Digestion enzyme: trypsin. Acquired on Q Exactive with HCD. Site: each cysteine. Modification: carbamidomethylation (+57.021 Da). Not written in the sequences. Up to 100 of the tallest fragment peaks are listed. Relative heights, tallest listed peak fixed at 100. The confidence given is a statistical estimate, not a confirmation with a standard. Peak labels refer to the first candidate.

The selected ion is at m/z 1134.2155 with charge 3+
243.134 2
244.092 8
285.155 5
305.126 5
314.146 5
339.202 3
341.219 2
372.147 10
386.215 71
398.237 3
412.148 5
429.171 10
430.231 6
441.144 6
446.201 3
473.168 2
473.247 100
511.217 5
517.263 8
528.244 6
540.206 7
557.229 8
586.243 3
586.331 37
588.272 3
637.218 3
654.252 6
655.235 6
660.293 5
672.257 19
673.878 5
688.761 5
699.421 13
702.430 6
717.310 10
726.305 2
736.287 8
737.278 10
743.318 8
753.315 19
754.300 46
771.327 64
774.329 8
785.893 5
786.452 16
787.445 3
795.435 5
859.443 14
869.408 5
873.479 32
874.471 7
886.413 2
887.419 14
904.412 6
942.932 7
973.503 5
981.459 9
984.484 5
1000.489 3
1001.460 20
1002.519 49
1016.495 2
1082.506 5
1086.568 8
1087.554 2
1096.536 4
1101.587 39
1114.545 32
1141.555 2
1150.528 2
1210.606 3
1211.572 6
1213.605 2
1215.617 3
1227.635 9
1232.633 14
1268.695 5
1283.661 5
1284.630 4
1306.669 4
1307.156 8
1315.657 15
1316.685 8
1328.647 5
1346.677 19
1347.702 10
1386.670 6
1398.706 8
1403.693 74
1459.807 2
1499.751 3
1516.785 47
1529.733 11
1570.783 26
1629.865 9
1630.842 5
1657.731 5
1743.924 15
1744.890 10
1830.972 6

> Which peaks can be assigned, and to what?
386.22 is y3+; 473.25 is y4+; 586.33 is y5+; 699.42 is y6+; 786.45 is y7+; 873.48 is y8+; 1002.52 is y9+; 1101.59 is y10+; 1232.63 is y11+; 1346.68 is y12+; 1403.69 is y13+; 1516.79 is y14+; 1629.87 is y15+; 1743.92 is y16+; 1210.61 is y22++; 1315.66 is y24++; 244.09 is b2+; 372.15 is b3+; 429.17 is b4+; 557.23 is b5+; 672.26 is b6+; 771.33 is b7+; 981.46 is b9+; 1082.51 is b10+; 1211.57 is b11+; 1657.73 is b15+; 285.16 is y5-NH3++; 1215.62 is y11-NH3+; 1328.65 is y12-H2O+; 1386.67 is y13-NH3+; 1499.75 is y14-NH3+; 1283.66 is y24-CH4SO++; 1306.67 is y24-H2O++; 1307.16 is y24-NH3++; 1570.78 is y29-NH3++; 412.15 is b4-NH3+; 540.21 is b5-NH3+; 654.25 is b6-H2O+; 655.24 is b6-NH3+; 753.32 is b7-H2O+; 754.30 is b7-NH3+; 314.15 is int. QGQ; 341.22 is int. INI; 398.24 is int. GINI; 588.27 is int. PLTEM[Oxidation]; 717.31 is int. PLTEM[Oxidation]E

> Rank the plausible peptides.
NEQGQDVPLTEM[Oxidation]EGINILGNMVESSILSPNR
Confidence in the match: 99%
Also possible: none